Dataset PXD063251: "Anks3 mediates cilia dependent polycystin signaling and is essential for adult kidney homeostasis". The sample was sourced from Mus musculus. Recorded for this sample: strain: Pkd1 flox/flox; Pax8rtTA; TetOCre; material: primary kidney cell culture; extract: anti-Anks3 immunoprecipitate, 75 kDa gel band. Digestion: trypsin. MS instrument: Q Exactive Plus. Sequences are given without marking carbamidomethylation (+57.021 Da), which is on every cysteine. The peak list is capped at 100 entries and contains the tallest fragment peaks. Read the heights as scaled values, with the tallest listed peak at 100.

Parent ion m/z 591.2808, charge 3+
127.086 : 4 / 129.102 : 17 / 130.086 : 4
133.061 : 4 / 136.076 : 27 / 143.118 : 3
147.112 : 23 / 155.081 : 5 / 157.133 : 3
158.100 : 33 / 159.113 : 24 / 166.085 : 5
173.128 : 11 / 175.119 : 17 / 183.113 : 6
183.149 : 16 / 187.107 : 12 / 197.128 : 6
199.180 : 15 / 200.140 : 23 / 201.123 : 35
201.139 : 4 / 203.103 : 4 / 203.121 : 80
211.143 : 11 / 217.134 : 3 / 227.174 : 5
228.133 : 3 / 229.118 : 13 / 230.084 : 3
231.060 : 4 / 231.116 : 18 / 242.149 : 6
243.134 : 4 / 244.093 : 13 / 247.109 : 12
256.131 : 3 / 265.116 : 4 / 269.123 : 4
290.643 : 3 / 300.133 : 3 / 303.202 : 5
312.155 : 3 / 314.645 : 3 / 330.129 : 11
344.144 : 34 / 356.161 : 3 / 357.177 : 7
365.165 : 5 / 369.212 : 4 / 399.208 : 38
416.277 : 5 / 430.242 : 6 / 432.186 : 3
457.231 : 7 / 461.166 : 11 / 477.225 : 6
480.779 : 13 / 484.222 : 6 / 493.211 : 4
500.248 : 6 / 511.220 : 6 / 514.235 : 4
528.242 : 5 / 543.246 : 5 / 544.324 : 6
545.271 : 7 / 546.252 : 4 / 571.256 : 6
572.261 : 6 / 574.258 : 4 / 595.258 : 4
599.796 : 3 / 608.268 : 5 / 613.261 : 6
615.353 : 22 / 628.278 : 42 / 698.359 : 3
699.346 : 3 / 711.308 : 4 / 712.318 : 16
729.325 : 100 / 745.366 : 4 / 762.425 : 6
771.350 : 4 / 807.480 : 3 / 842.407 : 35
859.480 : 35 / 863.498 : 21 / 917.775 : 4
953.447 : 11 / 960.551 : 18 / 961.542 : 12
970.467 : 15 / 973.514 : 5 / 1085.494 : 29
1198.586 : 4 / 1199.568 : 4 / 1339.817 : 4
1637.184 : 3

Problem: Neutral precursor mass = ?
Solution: From (m/z − 1.00728) × 3 we get 1770.821 Da.

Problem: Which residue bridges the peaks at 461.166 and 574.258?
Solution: Gap 113.092: leucine or isoleucine (L/I), residue mass 113.084.

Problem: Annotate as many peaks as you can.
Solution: 175.119: y1 | 203.121: a2 | 231.116: b2 | 314.645: y6²⁺ | 330.129: int VDD | 344.144: int DDL | 356.161: y7-H2O²⁺ | 357.177: int LDQ | 365.165: y7²⁺ | 399.208: y3 | 457.231: int DDLL | 461.166: b4 | 477.225: y9-NH3²⁺ | 514.235: y4 | 543.246: y10²⁺ | 571.256: y5 | 574.258: b5 | 599.796: y11²⁺ | 628.278: y6 | 711.308: y7-H2O | 729.325: y7 | 842.407: y8 | 953.447: y9-NH3 | 970.467: y9 | 1085.494: y10 | 1198.586: y11

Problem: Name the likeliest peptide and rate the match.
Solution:
* MVDDLLDQITGGDHSR [very strong]

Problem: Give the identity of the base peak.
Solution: At m/z 729.325: y7, corresponding to the last 7 residues (TGGDHSR), charge 1+.

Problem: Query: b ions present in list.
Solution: b2, b4 and b5.

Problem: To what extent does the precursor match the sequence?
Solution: -0.1 ppm, based on a calculated m/z of 591.2808.

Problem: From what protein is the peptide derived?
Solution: Bromodomain-containing protein 9 (Brd9, Q3UQU0), residues 438 to 453.